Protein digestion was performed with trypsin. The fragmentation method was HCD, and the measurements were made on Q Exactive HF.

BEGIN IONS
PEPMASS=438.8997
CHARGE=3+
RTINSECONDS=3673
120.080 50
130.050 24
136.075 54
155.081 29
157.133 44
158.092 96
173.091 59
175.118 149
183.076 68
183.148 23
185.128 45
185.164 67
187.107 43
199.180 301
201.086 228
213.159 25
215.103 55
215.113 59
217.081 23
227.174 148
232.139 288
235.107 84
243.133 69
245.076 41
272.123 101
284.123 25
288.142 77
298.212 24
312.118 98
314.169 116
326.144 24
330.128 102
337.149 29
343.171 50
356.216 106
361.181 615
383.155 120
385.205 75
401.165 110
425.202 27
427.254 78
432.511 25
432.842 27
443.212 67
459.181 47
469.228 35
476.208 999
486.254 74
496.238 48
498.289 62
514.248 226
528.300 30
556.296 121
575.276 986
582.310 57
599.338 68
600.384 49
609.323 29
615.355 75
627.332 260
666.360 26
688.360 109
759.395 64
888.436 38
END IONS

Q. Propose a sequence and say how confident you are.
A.
  LIEAEAIVDEGR	near certain

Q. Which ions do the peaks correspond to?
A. 157.133 (internal AI-CO), 158.092 (y1-NH3), 173.091 (internal EA-CO), 175.118 (y1), 183.076 (internal EA-H2O), 185.128 (internal AI), 185.164 (internal IV-CO), 187.107 (internal VD-CO), 199.180 (a2), 201.086 (internal EA), 213.159 (internal IV), 215.103 (internal VD), 215.113 (y2-NH3), 217.081 (internal DE-CO), 227.174 (b2), 232.139 (y2), 243.133 (internal IE), 245.076 (internal DE), 272.123 (internal AEA), 288.142 (y5++), 312.118 (internal EAE-H2O), 314.169 (internal IEA), 330.128 (internal EAE), 343.171 (y3-H2O), 356.216 (b3), 361.181 (y3), 385.205 (internal AEAI), 401.165 (internal EAEA), 427.254 (b4), 443.212 (internal IEAE), 459.181 (y4-NH3), 476.208 (y4), 528.300 (a5), 556.296 (b5), 575.276 (y5), 599.338 (a6), 609.323 (b6-H2O), 627.332 (b6), 688.360 (y6), 759.395 (y7), 888.436 (y8)

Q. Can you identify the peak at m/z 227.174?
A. The peak at m/z 227.174 is assigned to b2, which represents the first 2 residues (LI), charge 1+.

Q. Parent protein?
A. Multifunctional fusion protein (rpoA, A0A060HJ87), residues 921 to 932.

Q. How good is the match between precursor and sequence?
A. The expected m/z is 438.9015, making the error -4.1 ppm.

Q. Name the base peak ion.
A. That peak, m/z 476.208, is y4: the last 4 residues (DEGR), charge 1+.